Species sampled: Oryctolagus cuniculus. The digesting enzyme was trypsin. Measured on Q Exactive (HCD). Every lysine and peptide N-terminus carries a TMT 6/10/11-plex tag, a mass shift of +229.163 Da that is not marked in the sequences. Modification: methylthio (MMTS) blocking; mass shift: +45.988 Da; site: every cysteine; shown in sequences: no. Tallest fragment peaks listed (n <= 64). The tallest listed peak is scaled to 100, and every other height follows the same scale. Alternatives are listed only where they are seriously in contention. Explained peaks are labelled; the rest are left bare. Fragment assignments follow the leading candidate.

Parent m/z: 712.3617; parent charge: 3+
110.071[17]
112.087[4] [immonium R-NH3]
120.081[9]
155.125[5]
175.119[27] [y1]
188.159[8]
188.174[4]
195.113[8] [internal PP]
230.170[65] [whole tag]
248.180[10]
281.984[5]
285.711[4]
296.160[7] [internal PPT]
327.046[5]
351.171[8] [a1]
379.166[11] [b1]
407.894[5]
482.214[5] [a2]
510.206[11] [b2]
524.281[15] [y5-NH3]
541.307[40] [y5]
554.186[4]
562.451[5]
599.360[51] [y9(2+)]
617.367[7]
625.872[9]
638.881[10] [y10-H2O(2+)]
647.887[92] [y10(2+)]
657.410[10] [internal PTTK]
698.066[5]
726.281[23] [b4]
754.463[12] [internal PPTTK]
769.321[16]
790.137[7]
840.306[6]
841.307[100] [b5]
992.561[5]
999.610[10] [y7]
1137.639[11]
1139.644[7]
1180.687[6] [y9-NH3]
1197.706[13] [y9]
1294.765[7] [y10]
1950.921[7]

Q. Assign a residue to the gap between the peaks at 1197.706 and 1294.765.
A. Gap of 97.059 observed, consistent with residue mass 97.053 for proline (P).

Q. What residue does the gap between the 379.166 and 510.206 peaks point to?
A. The interval measures 131.040 and matches methionine (M), residue mass 131.040.

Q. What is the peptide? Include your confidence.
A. CMTDDPPTTKPPTAR, 0.99